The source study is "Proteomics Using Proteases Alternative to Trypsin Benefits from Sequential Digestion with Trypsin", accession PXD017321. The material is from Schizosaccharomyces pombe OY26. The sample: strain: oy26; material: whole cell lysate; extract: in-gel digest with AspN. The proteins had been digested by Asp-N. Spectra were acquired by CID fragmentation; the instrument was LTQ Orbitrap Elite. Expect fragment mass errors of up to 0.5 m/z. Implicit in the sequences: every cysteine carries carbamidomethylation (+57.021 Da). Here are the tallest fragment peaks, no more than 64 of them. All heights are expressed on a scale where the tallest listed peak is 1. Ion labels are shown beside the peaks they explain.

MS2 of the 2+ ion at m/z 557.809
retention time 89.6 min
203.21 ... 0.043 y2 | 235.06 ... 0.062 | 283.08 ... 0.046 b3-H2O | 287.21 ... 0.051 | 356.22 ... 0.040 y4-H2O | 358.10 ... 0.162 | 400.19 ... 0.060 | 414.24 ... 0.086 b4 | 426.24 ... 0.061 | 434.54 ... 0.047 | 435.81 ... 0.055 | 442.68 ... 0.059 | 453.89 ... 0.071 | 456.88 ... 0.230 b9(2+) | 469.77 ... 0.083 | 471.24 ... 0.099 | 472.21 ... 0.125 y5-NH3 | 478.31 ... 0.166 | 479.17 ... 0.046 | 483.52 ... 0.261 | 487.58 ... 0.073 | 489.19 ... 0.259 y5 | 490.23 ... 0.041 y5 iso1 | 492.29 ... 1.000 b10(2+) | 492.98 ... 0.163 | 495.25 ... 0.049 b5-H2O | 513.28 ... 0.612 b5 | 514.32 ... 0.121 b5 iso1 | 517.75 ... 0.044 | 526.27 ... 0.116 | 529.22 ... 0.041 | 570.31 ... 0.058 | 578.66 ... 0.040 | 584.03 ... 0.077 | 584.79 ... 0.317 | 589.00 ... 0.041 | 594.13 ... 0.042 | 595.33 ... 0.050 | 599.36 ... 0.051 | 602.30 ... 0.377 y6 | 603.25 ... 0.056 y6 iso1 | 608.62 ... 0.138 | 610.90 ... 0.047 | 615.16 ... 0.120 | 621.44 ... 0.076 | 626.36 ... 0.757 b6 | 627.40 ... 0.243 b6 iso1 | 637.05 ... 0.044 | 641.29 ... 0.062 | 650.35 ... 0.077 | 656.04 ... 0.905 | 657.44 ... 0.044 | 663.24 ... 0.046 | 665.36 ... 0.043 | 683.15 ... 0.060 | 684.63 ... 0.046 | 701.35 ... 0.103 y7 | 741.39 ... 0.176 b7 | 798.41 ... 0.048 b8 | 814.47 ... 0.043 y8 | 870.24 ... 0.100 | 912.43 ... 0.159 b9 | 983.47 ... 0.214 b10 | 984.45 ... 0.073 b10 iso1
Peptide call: DGKLVIDGNAI - very high, 99%
Modifications: none | Calculated monoisotopic mass: 1113.6030 Da | Cleavages seen: 8 of 10 | From protein: Glyceraldehyde-3-phosphate dehydrogenase 1 (tdh1, P78958) | Measured neutral mass: 1113.603 Da